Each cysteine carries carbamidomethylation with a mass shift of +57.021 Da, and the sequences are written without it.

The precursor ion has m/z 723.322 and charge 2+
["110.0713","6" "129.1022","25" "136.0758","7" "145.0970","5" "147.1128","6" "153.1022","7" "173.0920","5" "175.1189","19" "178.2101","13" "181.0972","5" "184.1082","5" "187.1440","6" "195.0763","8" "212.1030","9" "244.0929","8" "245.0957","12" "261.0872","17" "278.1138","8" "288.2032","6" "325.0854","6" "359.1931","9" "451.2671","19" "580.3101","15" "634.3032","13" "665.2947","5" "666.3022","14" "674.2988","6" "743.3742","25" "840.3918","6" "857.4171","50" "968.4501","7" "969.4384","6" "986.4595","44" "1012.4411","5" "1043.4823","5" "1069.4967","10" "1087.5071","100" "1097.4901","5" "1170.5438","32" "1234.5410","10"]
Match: NPM(+15.99)TENYEYIR (99%)
Monoisotopic mass: 1444.6293 Da
Order not fixed by the main ion series: none
Peak labels:
175.1189  y1
288.2032  y2
451.2671  y3
580.3101  y4
743.3742  y5
857.4171  y6
986.4595  y7
1087.5071  y8
1234.5410  y9
666.3022  y10++
212.1030  b2
840.3918  y6-NH3
968.4501  y7-H2O
969.4384  y7-NH3
1069.4967  y8-H2O
1170.5438  y9-CH4SO
634.3032  y10-CH4SO++
195.0763  b2-NH3
184.1082  a2
244.0929  int EN
245.0957  int PM(+15.99)
278.1138  int NY
136.0758  imm(Y)

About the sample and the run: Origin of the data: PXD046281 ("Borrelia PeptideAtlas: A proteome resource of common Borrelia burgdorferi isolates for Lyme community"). The sample under study is from Borreliella burgdorferi. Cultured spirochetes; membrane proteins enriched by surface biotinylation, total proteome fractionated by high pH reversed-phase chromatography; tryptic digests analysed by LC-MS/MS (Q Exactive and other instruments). Conditions of this sample: run type: fraction series; strain: B31-5A4; extract: total proteome, high pH reversed-phase fractionation; fraction: fraction 11.